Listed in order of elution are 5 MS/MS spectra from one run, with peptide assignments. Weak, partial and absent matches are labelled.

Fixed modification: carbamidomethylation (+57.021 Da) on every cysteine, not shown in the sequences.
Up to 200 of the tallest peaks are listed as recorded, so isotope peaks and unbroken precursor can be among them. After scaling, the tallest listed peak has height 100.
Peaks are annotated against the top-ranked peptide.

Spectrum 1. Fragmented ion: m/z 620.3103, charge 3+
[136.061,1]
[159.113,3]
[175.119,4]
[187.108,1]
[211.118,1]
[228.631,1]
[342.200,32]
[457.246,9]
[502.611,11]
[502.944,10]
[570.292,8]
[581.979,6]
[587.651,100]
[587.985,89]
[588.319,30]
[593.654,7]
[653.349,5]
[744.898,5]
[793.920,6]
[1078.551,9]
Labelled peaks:
a2	159.113
y1	175.119
b2	187.108
y4(2+)	228.631
y6(2+)	342.200
y8(2+)	457.246
y13(3+)	502.611
y13(3+)+i	502.944
y10(2+)	570.292
prec-98(3+)	587.651
prec-98(3+)+i	587.985
prec-98(3+)+2i	588.319
b12-98(2+)	653.349
y13-17(2+)	744.898
b15-98(2+)	793.920
b10-98	1078.551
Best candidate: SVS(ph)PLRPETEARPPSR
ID confidence: very likely, 90%
Theoretical neutral mass: 1857.9098 Da
Backbone bonds with an ion: 7 of 15
Neutral mass: 1857.909 Da

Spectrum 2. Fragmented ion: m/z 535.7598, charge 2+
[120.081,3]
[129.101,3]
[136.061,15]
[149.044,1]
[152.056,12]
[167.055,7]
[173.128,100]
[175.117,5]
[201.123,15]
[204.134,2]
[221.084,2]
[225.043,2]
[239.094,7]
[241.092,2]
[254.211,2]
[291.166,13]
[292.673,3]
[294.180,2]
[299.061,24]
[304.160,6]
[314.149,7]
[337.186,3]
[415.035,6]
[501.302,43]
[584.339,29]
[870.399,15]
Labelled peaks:
y1-18	129.101
a2	173.128
b2	201.123
y2	204.134
y3	291.166
y6-98(2+)	292.673
y5	501.302
y6-98	584.339
y8	870.399
Best candidate: SITST(ph)PLSGK
ID confidence: very likely, 95%
Theoretical neutral mass: 1069.5057 Da
Backbone bonds with an ion: 4 of 9
Neutral mass: 1069.505 Da

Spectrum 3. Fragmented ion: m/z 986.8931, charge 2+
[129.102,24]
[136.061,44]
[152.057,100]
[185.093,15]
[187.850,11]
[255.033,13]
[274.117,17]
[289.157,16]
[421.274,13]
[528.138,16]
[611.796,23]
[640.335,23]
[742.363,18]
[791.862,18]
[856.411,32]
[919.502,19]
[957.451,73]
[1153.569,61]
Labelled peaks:
y1-18	129.102
y12-98(2+)	611.796
y6	640.335
y8	856.411
y9	957.451
y11	1153.569
Best candidate: SAES(ph)PTS(ph)PVTSETGSTFK
ID confidence: likely, 70%
Close rivals: S(ph)AESPTS(ph)PVTSETGSTFK (long shot, 5%); S(ph)AES(ph)PTSPVTSETGSTFK (long shot, 5%)
The fragments leave the site open.
Neutral mass: 1971.772 Da

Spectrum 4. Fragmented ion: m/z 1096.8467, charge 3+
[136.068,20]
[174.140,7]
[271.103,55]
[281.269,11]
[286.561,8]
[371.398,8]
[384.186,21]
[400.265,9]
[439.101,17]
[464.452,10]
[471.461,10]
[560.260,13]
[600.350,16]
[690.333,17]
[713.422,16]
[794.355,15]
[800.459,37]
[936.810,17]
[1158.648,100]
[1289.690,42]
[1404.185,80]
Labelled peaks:
b3-98	271.103
b4-98	384.186
y3	400.265
y5	600.350
b13-98(2+)	690.333
y6	713.422
y7	800.459
y11	1158.648
y12	1289.690
y26(2+)	1404.185
Best candidate: SNS(ph)IPTHEAAFELYSGSQMGSTLSLAERPK
ID confidence: toss-up, 55%
Close rivals: S(ph)NSIPTHEAAFELYSGSQMGSTLSLAERPK (long shot, 35%)
The fragments leave the site open.
Neutral mass: 3287.518 Da

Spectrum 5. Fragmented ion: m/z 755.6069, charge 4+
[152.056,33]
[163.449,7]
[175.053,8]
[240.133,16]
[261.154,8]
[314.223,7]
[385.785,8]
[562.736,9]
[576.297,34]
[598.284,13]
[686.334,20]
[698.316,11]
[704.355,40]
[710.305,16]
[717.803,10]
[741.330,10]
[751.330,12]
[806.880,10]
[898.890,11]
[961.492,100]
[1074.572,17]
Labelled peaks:
y2	261.154
y5	576.297
int. PGSQLD	598.284
y6	704.355
b9-98	710.305
b16-18(2+)	741.330
b19-18(2+)	898.890
y9	961.492
y10	1074.572
Best candidate: TGSSS(ph)PPGGPPKPGSQLDSMLGSLQSDLNK
ID confidence: long shot, 35%
Close rivals: TGS(ph)SSPPGGPPKPGSQLDSMLGSLQSDLNK (long shot, 10%); TGSS(ph)SPPGGPPKPGSQLDSMLGSLQSDLNK (long shot, 5%); T(ph)GSSSPPGGPPKPGSQLDSMLGSLQSDLNK (long shot, 5%)
The fragments leave the site open.
Neutral mass: 3018.398 Da

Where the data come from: Derived from Homo sapiens. Digestion: trypsin. The instrument was Q Exactive Plus.